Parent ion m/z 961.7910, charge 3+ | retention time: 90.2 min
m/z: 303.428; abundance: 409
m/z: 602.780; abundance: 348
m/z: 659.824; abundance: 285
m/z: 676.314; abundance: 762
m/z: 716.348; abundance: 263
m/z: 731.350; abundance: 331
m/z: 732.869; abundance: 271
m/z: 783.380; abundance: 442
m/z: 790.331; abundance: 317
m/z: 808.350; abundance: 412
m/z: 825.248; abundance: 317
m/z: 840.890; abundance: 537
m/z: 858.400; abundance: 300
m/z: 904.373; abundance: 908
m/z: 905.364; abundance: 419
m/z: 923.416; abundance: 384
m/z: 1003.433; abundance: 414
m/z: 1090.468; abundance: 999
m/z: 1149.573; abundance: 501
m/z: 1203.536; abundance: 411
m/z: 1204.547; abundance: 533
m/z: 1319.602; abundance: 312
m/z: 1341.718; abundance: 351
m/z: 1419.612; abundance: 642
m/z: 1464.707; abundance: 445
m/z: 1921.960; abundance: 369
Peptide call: TKDSMRQDELFITDLSVNQDNEER (confidence 0.90)
Elemental formula: C118H191N35O47S
Theoretical neutral mass: 2882.3352 Da
Error: +5.5 ppm
Intensity explained: 60%
Cleavages seen: 9 of 23
Protein match: Ribonuclease (BATR1942_07150, A0ABM5LWV3)
Position in protein: 48-71
Neutral mass: 2882.351 Da
Order not fixed by the main ion series: T1-L10, Q19-R24
Assignments:
- 602.780: b10^2
- 676.314: b11^2
- 732.869: b12^2
- 783.380: b13^2
- 790.331: y6
- 840.890: b14^2
- 904.373: y7
- 1003.433: y8
- 1090.468: y9
- 1203.536: y10
- 1204.547: b10
- 1419.612: y12
- 1464.707: b12

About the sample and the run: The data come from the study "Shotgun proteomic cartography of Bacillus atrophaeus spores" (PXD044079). Species sampled: Bacillus atrophaeus ATCC 9372. Sample conditions: strain: ATCC 9372; material: spores; extract: SDS-PAGE single band, trypsin digest. Digestion: trypsin. Source instrument: Q Exactive HF.